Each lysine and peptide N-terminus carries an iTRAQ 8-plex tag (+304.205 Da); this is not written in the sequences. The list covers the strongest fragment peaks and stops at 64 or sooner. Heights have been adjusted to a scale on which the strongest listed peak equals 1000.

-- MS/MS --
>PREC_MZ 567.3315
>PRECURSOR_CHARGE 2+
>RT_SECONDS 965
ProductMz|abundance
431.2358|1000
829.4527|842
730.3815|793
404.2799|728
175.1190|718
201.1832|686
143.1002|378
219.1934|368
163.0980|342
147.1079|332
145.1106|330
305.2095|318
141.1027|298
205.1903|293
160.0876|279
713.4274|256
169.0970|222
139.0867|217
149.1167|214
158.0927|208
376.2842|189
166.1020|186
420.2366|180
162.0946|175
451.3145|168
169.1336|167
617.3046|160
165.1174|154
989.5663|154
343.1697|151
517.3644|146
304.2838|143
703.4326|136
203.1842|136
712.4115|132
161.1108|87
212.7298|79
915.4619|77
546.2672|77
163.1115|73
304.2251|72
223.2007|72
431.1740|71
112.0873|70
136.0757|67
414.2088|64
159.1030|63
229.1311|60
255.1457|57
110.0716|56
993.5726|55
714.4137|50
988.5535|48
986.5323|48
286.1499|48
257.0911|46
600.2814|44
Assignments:
m/z 175.1190: y1
m/z 431.2358: y5
m/z 546.2672: y6
m/z 617.3046: y7
m/z 730.3815: y8
m/z 404.2799: b1
m/z 517.3644: b2
m/z 703.4326: b4
m/z 158.0927: y1-NH3
m/z 229.1311: y2-NH3
m/z 286.1499: y3-NH3
m/z 343.1697: y4-NH3
m/z 414.2088: y5-NH3
m/z 600.2814: y7-NH3
m/z 376.2842: a1
m/z 112.0873: Imm-R-NH3
Candidates, best first:
- VLADAGGAR (0.99)
Mods: only the fixed ones
Theoretical neutral mass: 1132.6507 Da
Error: -2.0 ppm
Intensity explained: 36%
Bonds covered: 5 of 8
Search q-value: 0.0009
From protein: Elongation factor Tu (A0A3Q1FWW2)
Protein positions: 75-83
Measured neutral mass: 1132.648 Da
Order not shown by the fragments: A5-A8

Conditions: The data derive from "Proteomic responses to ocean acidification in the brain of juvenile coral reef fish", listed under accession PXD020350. Sample: Acanthochromis polyacanthus. Conditions of this sample: material: whole brain; time: juvenile, 5 weeks old; extract: protein, tryptic peptides, SCX fractionated; mixed channels: control and elevated CO2 (short-term, long-term, inter-generational) for sensitive and tolerant parental phenotypes. The digestion used trypsin. Instrument of acquisition: Q Exactive HF.